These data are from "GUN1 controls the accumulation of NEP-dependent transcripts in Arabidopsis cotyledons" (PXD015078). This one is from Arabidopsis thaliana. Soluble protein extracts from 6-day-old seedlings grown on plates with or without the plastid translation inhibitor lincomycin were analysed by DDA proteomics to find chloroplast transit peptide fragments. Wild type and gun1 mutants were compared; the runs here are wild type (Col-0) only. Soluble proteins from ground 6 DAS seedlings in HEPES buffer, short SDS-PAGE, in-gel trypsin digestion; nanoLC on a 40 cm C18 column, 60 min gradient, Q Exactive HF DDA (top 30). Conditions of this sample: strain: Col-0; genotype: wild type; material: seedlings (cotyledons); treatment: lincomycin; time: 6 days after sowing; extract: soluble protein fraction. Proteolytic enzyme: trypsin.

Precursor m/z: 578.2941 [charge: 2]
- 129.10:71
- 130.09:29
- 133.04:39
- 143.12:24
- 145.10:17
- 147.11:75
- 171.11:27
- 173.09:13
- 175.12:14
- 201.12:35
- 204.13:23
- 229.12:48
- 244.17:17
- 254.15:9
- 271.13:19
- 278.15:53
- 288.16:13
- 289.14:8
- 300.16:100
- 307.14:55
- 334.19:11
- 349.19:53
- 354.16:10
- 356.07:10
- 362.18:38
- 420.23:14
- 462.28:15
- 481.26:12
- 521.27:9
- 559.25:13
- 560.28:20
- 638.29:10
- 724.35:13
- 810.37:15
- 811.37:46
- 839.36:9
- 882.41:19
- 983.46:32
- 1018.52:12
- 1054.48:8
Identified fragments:
147.11,y1 +K
204.13,y2 +G
1018.52,y10
638.29,b6
129.10,y1-H2O
130.09,y1-NH3
Suggested sequence: HGNSELNSIGK
Match confidence: strong, 90%
Close rivals: n/a
Monoisotopic mass: 1154.5680 Da
Error: +4.9 ppm
Bond coverage: 4 of 10
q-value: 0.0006
Precursor neutral mass: 1154.574 Da